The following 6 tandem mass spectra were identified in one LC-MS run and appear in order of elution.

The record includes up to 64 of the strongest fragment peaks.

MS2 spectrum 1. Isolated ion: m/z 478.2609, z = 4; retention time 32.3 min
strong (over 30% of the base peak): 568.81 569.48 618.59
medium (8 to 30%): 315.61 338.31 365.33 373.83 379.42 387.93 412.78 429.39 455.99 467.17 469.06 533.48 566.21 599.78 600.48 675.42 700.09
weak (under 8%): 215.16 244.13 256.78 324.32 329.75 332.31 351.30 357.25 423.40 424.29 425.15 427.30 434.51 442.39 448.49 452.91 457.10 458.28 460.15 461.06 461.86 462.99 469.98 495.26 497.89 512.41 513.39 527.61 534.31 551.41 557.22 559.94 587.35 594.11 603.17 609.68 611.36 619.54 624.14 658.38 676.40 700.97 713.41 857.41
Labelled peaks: 857.41: y8, 429.39: y8++, 497.89: y9++ +H, 568.81: y11++ +AA, 618.59: y12++ +V, 412.78: y12+++, 700.09: y13++ +Y, 467.17: y13+++, 599.78: y17+++, 512.41: b5, 675.42: b6 +Y, 338.31: b6++, 387.93: b7++ +V, 533.48: y10++ or y15+++, 513.39: b5 13C, 676.40: b6 13C
ID: IKAAQYVAAHPGEVC[Carbamidomethyl]PAK
P(correct): 0.99
Runners-up: -
Matched intensity: 48% | Bonds covered: 6 of 17 | Residues whose order the peaks leave open: K2-Q5, P11-K18

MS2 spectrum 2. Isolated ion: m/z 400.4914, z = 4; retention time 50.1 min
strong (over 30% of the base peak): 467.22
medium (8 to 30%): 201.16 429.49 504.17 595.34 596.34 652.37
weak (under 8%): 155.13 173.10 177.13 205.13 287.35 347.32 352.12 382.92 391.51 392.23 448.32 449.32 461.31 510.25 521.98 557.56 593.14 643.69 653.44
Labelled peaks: 593.14: y10++, 643.69: y11++ +T, 429.49: y11+++, 467.22: y12+++ +I, 510.25: y13+++ +E, 201.16: b2 +AE, 504.17: y13-H2O+++, 652.37: b7-H2O, 173.10: a2
ID: AEITAALVKELRER
P(correct): 0.99
Runners-up: -
Matched intensity: 71% | Bonds covered: 4 of 13 | Residues whose order the peaks leave open: A5-R14

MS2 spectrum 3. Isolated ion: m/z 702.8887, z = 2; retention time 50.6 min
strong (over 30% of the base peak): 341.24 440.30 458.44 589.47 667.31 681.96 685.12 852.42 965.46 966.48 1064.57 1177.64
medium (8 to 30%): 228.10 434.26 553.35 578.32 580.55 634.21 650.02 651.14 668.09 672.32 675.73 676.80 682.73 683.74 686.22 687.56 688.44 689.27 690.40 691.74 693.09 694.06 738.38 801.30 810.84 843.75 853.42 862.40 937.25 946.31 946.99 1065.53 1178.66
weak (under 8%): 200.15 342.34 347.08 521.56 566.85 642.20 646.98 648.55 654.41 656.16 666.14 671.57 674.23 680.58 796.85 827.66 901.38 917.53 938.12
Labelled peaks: 434.26: y4, 578.32: y6 +GS, 738.38: y7 +C[Carbamidomethyl], 852.42: y8 +N, 965.46: y9 +I, 1064.57: y10 +V, 1177.64: y11 +L, 589.47: y11++, 228.10: b2 +NI, 341.24: b3 +L, 440.30: b4 +V, 553.35: b5 +I, 667.31: b6 +N, 200.15: a2, 694.06: precursor-H2O++, 853.42: y8 13C, 966.48: y9 13C, 1065.53: y10 13C, 1178.66: y11 13C
ID: NILVINC[Carbamidomethyl]GSSSIK
P(correct): 0.90
Runners-up: NILVLNC[Carbamidomethyl]GSSSLK, 0.10
I/L variants: identical fragment masses.
Matched intensity: 54% | Bonds covered: 7 of 12 | Residues whose order the peaks leave open: N1-I2, G8-S9, S10-K13

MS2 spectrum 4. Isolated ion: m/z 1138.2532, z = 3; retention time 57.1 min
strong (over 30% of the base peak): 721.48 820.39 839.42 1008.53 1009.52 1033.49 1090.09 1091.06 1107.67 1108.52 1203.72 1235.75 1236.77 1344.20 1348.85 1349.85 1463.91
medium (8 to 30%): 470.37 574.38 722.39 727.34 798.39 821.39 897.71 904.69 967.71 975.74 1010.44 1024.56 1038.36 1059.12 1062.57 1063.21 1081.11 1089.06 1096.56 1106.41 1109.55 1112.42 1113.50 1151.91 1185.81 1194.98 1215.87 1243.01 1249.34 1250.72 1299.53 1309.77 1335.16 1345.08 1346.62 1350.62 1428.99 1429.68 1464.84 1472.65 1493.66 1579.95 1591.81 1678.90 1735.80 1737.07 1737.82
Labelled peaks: 574.38: y5, 721.48: y6 +F, 820.39: y7 +V, 1008.53: y9 +ST, 1107.67: y10 +V, 1235.75: y11 +K, 1348.85: y12 +L, 1463.91: y13 +D, 839.42: y15++ +VD, 1215.87: y22++, 1428.99: y27++, 1472.65: y28++ +S, 470.37: b4, 1735.80: b17, 975.74: b19++ +VD, 722.39: y6 13C, 821.39: y7 13C, 1236.77: y11 13C, 1349.85: y12 13C
ID: KVLESAVANAEHNEGADVDDLKVSTVFVNEGR
P(correct): 0.99
Runners-up: -
Matched intensity: 34% | Bonds covered: 12 of 31 | Residues whose order the peaks leave open: K1-E4, A6-A10, E11-D17, V18-D19, S24-T25, V28-R32

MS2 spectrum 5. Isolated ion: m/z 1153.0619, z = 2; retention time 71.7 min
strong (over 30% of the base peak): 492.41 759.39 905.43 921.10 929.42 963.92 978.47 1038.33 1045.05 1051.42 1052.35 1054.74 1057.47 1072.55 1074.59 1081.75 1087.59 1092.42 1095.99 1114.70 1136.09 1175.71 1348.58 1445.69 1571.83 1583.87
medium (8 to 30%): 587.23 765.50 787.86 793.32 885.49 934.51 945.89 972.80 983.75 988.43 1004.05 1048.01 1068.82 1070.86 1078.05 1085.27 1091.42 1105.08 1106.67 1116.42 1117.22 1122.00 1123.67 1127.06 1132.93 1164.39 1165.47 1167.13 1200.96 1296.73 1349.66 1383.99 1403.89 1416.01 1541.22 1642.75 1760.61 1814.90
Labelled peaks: 759.39: y6, 1051.42: y8 +EY, 1164.39: y9 +L, 1348.58: y11 +AL, 1642.75: b14-H2O, 929.42: a8, 1052.35: y8 13C, 1349.66: y11 13C
ID: SLM[Oxidation]QFYGNALLEYNNQDIR
P(correct): 0.90
Runners-up: -
Matched intensity: 16% | Bonds covered: 4 of 18 | Residues whose order the peaks leave open: S1-N8, A9-L10, E12-Y13, N14-R19

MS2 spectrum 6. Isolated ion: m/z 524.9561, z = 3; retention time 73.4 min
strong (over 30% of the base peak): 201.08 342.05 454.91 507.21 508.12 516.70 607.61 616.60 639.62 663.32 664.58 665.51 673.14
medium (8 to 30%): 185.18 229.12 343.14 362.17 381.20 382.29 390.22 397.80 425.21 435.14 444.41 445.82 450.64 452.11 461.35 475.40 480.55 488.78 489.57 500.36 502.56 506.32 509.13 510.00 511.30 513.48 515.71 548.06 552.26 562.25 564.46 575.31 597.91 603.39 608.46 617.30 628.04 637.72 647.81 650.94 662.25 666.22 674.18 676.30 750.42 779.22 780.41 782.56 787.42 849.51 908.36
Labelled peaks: 362.17: y3 +NTK, 461.35: y4 +V, 562.25: y5 +T, 779.22: y7 +GC[Carbamidomethyl], 390.22: y7++, 908.36: y8 +E, 454.91: y8++, 511.30: y9++ +I, 616.60: y11++ +PL, 673.14: y12++ +L, 229.12: b2 +DL, 342.05: b3 +L, 552.26: b5 +PL, 397.80: b7++ +IE, 506.32: b9++ +GC[Carbamidomethyl], 663.32: b12++ +TVN, 201.08: a2
ID: DLLPLIEGC[Carbamidomethyl]TVNTK
P(correct): 0.99
Runners-up: -
Matched intensity: 34% | Bonds covered: 9 of 13 | Residues whose order the peaks leave open: D1-L2, P4-L5, G8-C9, T13-K14

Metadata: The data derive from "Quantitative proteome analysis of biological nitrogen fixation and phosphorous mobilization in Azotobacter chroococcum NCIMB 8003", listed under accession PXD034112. Experimental condition: organism: Azotobacter chroococcum; strain: NCIMB 8003; material: cells. The proteins underwent trypsin digestion. Fragment spectra were generated by CID and measured on Orbitrap Fusion. Fragment tolerance: 0.5 m/z.